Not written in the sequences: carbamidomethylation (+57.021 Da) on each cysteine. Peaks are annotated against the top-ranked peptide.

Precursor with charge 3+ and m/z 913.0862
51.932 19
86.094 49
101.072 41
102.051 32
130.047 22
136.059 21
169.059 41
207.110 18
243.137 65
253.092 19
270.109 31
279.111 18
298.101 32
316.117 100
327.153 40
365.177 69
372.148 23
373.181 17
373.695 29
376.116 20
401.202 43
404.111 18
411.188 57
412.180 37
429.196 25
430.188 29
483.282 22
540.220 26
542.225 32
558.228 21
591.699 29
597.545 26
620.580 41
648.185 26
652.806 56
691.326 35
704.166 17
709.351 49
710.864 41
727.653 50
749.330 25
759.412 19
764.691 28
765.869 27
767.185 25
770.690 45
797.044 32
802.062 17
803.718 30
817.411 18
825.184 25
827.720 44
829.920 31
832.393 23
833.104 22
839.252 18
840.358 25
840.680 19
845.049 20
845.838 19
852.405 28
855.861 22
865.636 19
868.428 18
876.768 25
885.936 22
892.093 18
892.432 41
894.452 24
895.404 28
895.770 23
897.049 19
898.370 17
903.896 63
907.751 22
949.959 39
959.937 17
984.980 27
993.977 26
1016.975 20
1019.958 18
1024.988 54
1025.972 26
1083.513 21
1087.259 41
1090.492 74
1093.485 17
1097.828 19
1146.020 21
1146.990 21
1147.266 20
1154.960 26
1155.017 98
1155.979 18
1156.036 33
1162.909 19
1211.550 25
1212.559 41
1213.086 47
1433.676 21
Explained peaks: y_11^2 at 652.806 | y_12^2 +L at 709.351 | y_14^2 +QI at 829.920 | y_17^2 +DM[Oxidation]Q at 1024.988 | y_18^2 +M at 1090.492 | y_19^2 +E at 1155.017 | y_20^2 +I at 1211.550 | b_3 +EGE at 316.117 | b_4 +I at 429.196 | y_19-H2O^2 at 1146.020 | b_2-H2O at 169.059 | b_3-H2O at 298.101 | b_4-H2O at 411.188 | b_5-H2O at 540.220 | a_4 at 401.202 | internal-EMD at 376.116 | immonium L/I at 86.094 | immonium Q at 101.072
Proposed peptide: EGEIEMDM[Oxidation]QQILSDEEVNDKNVR
Match probability: 70%
Runners-up: EGEIEM[Oxidation]DMQQILSDEEVNDKNVR [20%]
The fragments leave the site open.
Source protein: (2Fe-2S)-binding protein (fdx, I3R8W4)
Position in protein: 78-100

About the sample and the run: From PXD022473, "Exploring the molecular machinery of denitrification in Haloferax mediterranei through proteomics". Organism(s): Haloferax mediterranei ATCC 33500. The sample: strain: R-4 (ATCC 33500); material: membrane fraction (detergent micelles); genotype: wild type; treatment: anaerobic with 50 mM nitrate (denitrifying); time: 6 days anaerobic incubation; medium: 20% salt water with 0.5% yeast extract; extract: Triton X-100 solubilised membrane proteins; method: reversed-phase peptide LC, positive ESI QTOF, Auto MS/MS. The proteins were cleaved with trypsin. MS2 fragmentation method: CID.